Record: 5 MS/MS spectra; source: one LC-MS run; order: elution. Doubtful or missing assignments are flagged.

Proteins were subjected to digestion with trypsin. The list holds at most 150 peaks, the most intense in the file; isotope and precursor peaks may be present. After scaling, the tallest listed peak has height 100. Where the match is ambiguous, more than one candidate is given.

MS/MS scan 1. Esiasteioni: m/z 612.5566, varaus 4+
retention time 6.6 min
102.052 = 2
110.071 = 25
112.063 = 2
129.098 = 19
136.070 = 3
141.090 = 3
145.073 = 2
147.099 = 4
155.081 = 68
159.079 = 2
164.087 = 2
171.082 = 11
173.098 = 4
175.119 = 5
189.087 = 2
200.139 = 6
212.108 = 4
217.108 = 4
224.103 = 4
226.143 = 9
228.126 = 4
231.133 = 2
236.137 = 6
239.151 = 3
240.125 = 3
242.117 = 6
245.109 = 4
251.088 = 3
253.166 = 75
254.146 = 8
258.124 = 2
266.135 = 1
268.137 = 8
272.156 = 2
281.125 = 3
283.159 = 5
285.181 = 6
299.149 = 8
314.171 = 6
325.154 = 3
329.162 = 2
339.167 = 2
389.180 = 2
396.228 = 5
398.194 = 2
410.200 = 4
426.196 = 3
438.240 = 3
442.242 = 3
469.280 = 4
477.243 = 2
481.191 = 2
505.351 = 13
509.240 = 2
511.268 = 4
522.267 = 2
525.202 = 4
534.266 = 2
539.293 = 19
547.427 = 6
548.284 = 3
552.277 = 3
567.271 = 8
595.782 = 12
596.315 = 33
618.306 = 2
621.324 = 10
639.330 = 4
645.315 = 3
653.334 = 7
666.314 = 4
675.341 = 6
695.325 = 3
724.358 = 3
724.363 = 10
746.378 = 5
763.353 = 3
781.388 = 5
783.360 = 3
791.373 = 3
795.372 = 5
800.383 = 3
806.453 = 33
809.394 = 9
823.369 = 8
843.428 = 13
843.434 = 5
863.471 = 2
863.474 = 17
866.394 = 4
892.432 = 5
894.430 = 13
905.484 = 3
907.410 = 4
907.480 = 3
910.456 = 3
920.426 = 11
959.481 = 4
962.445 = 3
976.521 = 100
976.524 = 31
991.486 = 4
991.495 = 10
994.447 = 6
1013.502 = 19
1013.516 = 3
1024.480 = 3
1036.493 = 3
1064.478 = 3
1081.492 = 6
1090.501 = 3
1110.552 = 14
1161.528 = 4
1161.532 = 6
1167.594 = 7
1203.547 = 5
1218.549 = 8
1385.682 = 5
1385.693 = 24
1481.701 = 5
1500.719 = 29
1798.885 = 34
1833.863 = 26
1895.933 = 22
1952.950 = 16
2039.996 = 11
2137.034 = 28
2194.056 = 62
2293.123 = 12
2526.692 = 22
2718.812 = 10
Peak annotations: 175.119 y1 +R, 442.242 y4 +P(ox)GP, 539.293 y5 +P, 596.315 y6 +G, 806.453 y8 +PI, 863.474 y9 +G, 976.521 y10 +P(ox), 1385.693 y15, 1500.719 y16 +D, 843.428 y18 2+ +GK, 1798.885 y19 +P(ox), 1895.933 y20 +P, 1952.950 y21 +G, 2039.996 y22 +S, 2137.034 y23 +P, 2194.056 y24 +G, 2293.123 y25 +V, 155.081 b2 +GP, 254.146 b3 +V, 552.277 b7, 522.267 y5-NH3, 236.137 b3-H2O, 477.243 b6-H2O, 534.266 b7-H2O, 339.167 int PSGP, 110.071 immonium H
ID: GPVGPSGPP(ox)GKDGASGHP(ox)GPIGPP(ox)GPR
Confidence: 65%
Next best: GPVGPSGPP(ox)GKDGASGHP(ox)GPIGPPGP(ox)R (prob. 5%)

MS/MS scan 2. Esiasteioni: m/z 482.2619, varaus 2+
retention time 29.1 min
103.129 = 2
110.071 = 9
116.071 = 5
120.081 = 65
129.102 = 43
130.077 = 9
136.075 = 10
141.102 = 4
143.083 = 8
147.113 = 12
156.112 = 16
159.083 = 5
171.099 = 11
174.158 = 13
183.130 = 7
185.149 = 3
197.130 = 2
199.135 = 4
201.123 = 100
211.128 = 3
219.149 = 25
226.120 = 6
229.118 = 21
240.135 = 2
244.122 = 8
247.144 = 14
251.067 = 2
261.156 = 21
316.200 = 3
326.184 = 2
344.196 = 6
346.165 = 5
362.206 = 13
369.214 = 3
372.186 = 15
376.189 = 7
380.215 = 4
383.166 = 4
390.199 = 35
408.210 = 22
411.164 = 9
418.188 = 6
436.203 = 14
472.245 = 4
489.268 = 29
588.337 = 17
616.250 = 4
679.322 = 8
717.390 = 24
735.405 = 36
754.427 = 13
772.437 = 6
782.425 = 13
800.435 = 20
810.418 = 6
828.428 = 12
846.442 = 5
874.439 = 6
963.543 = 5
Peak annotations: 147.113 y1 +K, 261.156 y2 +N, 390.199 y3 +E, 489.268 y4 +V, 588.337 y5 +V, 735.405 y6 +F, 229.118 b2 +DI, 376.189 b3 +F, 129.102 y1-H2O, 372.186 y3-H2O, 472.245 y4-NH3, 717.390 y6-H2O, 201.123 a2, 219.149 int FV-CO, 247.144 int FV, 120.081 immonium F
ID: DIFVVENK
Confidence: 99%
Next best: n/a
Formula: C44H70N10O14 | Theoretical neutral mass: 962.5073 Da | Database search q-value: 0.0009 | Specificity: one end was not made by the enzyme

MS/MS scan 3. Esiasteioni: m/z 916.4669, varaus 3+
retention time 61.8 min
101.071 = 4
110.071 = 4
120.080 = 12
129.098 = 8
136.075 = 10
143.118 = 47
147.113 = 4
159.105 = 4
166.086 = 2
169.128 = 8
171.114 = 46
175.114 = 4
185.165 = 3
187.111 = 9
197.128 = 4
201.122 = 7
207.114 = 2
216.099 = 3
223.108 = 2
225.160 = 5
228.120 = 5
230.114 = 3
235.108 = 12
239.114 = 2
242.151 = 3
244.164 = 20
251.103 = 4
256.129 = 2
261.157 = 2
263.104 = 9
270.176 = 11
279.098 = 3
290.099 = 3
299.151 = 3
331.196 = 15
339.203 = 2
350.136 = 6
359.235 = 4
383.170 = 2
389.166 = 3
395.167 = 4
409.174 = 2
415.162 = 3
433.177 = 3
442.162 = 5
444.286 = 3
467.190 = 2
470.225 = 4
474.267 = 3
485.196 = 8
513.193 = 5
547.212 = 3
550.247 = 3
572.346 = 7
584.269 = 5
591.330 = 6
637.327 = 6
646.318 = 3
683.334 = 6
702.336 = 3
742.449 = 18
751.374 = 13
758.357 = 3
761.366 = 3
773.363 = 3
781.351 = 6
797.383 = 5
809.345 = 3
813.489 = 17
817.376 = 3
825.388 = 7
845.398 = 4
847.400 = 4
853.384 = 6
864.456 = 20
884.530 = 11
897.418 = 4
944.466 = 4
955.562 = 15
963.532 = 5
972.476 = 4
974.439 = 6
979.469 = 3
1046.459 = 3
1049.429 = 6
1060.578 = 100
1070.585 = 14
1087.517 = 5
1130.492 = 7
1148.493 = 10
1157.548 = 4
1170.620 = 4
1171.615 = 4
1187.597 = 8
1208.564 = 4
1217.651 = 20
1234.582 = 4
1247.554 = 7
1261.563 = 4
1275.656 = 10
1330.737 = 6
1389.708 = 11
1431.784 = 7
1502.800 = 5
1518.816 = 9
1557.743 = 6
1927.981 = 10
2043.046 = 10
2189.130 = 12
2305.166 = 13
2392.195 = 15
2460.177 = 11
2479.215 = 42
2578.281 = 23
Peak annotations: 147.113 y1 +K, 244.164 y2 +P, 331.196 y3 +S, 444.286 y4 +L, 572.346 y5 +Q, 742.449 y7 +GI, 813.489 y8 +A, 884.530 y9 +A, 955.562 y10 +A, 1070.585 y11 +D, 1217.651 y12 +F, 1330.737 y13 +I, 1431.784 y14 +T, 1518.816 y15 +S, 2189.130 y21, 171.114 b2 +AV, 270.176 b3 +V, 1187.597 y23-NH3 2+, 2460.177 y24-H2O, 339.203 b4-H2O, 143.118 a2, 242.151 int AGI, 290.099 int SSD, 350.136 int SDF, 389.166 int VSSD, 101.071 immonium Q, 110.071 immonium H, 120.080 immonium F
ID: AVVSSDFLGDTHSTIFDAAAGIQLSPK
Confidence: 99%
Next best: n/a
Formula: C122H191N31O41 | Theoretical neutral mass: 2746.3814 Da | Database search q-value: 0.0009 | Specificity: one end was not made by the enzyme

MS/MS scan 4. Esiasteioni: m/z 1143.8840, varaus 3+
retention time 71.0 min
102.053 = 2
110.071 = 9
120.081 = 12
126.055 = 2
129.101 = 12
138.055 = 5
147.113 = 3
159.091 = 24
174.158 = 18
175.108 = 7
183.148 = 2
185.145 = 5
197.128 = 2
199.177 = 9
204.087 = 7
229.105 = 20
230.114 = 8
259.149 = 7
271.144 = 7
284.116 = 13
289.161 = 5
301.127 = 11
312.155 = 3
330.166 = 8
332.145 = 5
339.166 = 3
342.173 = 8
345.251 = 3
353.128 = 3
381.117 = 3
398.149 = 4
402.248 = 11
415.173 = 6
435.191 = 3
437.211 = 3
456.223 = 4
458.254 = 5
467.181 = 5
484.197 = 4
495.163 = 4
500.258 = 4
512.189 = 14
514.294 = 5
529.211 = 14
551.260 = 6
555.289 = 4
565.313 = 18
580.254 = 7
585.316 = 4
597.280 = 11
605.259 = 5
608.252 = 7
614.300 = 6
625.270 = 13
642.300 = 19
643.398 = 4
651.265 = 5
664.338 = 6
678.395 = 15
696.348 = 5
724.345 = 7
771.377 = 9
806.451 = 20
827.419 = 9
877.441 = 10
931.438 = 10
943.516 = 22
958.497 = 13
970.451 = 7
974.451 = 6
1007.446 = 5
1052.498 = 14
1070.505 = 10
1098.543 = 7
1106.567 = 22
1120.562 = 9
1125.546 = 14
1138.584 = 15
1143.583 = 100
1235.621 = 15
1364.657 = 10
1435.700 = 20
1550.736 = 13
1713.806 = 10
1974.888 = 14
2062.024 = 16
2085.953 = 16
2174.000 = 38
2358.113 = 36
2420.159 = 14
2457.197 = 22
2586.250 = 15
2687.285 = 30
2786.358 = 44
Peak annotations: 289.161 y2 +NR, 402.248 y3 +L, 565.313 y4 +Y, 678.395 y5 +L, 806.451 y6 +Q, 943.516 y7 +H, 1106.567 y8 +Y, 1235.621 y9 +E, 1364.657 y10 +E, 1435.700 y11 +A, 1550.736 y12 +D, 1713.806 y13 +Y, 1974.888 y15 +NF, 2174.000 y17 +AQ, 2358.113 y19 +AL, 2457.197 y20 +V, 2586.250 y21 +E, 2687.285 y22 +T, 2786.358 y23 +V, 301.127 b2 +WN, 415.173 b3 +N, 529.211 b4 +N, 642.300 b5 +I, 2085.953 y16-NH3, 398.149 b3-NH3, 512.189 b4-NH3, 625.270 b5-NH3, 724.345 b6-NH3, 1052.498 b9-H2O, 312.155 int VTE-H2O, 330.166 int VTE, 456.223 int NNNI, 110.071 immonium H, 120.081 immonium F, 159.091 immonium W
ID: WNNNIVTEVALAQNFYDAEEYHQLYLNR via the M+2 peak
Confidence: 99%
Next best: n/a
Formula: C155H223N41O48 | Theoretical neutral mass: 3426.6269 Da | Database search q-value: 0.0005

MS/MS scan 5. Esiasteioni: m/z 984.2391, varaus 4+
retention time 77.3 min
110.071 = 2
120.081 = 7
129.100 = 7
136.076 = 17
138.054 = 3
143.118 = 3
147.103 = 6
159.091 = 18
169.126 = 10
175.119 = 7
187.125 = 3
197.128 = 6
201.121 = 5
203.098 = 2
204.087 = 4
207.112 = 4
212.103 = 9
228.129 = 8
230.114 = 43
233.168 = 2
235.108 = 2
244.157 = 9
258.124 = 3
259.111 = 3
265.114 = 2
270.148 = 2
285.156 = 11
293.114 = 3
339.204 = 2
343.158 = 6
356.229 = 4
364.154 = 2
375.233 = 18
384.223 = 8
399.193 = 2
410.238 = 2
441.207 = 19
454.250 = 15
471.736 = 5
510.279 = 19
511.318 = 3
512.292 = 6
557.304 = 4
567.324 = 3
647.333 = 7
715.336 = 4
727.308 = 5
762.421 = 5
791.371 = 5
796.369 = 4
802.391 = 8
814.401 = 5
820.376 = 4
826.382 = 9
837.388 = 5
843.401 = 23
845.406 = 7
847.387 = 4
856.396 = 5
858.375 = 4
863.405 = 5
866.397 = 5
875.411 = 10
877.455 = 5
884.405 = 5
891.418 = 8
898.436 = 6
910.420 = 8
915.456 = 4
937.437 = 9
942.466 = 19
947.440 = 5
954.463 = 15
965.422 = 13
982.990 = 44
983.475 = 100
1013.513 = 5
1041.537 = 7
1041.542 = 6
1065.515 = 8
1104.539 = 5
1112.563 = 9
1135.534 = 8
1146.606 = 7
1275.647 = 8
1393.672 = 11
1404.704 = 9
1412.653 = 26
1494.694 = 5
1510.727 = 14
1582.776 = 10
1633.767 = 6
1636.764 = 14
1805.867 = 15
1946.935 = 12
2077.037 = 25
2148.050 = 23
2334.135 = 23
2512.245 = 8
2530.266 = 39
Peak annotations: 175.119 y1 +R, 375.233 y3 +SI, 512.292 y4 +H, 762.421 y6 +IH, 877.455 y7 +D, 441.207 y11 3+, 1805.867 y17, 2077.037 y20 +IGT, 2148.050 y21 +A, 2334.135 y22 +W, 2530.266 y24 +PV, 343.158 b3 +VQD, 843.401 b7, 942.466 b8 +V, 1041.537 b9 +V, 1112.563 b10 +A, 1275.647 b11 +Y, 1404.704 b12 +E, 1946.935 y19-NH3, 1065.515 y21-H2O 2+, 2512.245 y24-H2O, 727.308 b6-NH3, 826.382 b7-NH3, 1582.776 b14-H2O, 197.128 int PV, 201.121 int SI, 207.112 int AY-CO, 235.108 int AY, 258.124 int WA, 293.114 int YE, 567.324 int PVWAI, 110.071 immonium H, 136.076 immonium Y, 159.091 immonium W
ID: VQDWTNVVVAYEPVWAIGTGLAATAEDAQ(deam)DIHHSIR
Confidence: 75%
Next best: n/a